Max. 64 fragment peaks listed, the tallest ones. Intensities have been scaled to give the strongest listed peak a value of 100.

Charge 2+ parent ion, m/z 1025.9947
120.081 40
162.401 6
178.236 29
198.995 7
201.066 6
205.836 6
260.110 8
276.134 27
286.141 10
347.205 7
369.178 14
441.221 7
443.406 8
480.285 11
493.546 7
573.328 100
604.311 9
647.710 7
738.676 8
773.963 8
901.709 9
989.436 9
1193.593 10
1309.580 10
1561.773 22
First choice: AGFVDPGVDC[Carbamidomethyl]VDFVPSLEK
Confidence: tentative, 60%
Could also be: another sequence or form (tentative, 40%)
Neutral mass: 2049.975 Da
Explained peaks:
573.33  y5
120.08  imm. F
276.13  b3
1561.77  y14
369.18  internal VDPG
1193.59  y10

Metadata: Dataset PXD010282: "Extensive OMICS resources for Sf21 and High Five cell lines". The study's record names Spodoptera frugiperda and Trichoplusia ni. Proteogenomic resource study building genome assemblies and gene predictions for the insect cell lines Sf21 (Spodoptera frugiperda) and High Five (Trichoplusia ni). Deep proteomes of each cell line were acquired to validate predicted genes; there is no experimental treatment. Experimental condition: strain: High Five; material: cells; extract: tryptic peptides, high pH reversed-phase prefractionated; method: MaxQuant Andromeda peak list, HCD FTMS. The digesting enzyme was trypsin. Fragment peaks have been charge-reduced to 1+ wherever their charge could be determined.